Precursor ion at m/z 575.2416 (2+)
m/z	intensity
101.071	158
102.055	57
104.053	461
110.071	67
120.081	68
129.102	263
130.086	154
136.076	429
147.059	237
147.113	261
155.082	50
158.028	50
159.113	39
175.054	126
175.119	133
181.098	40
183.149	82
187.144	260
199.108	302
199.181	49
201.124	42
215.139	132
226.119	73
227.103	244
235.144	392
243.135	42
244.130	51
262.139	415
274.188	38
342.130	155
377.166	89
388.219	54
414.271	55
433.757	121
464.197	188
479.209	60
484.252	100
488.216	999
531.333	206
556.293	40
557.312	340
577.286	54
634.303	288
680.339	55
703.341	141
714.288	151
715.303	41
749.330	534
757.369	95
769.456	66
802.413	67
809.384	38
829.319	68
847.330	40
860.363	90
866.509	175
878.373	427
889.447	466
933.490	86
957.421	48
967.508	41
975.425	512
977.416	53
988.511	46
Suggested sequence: [Carbamyl]-MPEDGLSDDK (confidence 0.99)
Monoisotopic mass: 1148.4656 Da
Precursor error: +2.7 ppm
Share of listed intensity explained: 57%
Bond coverage: 9 of 9
Taxon: Homo sapiens
Stretches of unproven order: none
Fragment annotation: immonium E 102.055, immonium M 104.053, y1-H2O 129.102, y1-NH3 130.086, a1 147.059, y1 147.113, b1 175.054, int(PE-CO) 199.108, int(LS) 201.124, int(PE) 227.103, y2-H2O 244.130, y2 262.139, int(PED) 342.130, y3 377.166, y4 464.197, y9-H2O(2+) 479.209, y9(2+) 488.216, y5 577.286, y6 634.303, y7 749.330, y8-H2O 860.363, y8 878.373, y9-H2O 957.421, y9 975.425

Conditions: The material is from Homo sapiens. The peptides result from digestion with trypsin. Fragmented by HCD.